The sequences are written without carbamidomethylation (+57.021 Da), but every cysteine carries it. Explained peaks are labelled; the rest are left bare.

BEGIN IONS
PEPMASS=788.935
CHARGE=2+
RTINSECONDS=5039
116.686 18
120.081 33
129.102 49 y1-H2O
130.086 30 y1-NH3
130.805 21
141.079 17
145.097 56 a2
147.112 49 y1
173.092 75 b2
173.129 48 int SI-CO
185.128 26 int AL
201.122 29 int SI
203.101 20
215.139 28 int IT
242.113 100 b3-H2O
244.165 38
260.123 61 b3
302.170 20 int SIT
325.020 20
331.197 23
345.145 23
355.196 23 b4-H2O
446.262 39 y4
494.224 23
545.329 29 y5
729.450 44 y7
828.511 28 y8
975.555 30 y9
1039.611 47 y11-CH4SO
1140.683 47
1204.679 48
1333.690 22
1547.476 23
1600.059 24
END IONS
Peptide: TASITGAM[Oxidation]VALVDALK
Conf.: 99%
PTMs: oxidation on M8
Monoisotopic mass: 1575.8542 Da
Explained intensity: 67%
Bond coverage: 8 of 15
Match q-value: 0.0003
Observed mass: 1575.855 Da

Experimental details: Proteolysis was carried out with trypsin. MS/MS on Q Exactive, fragmentation by HCD.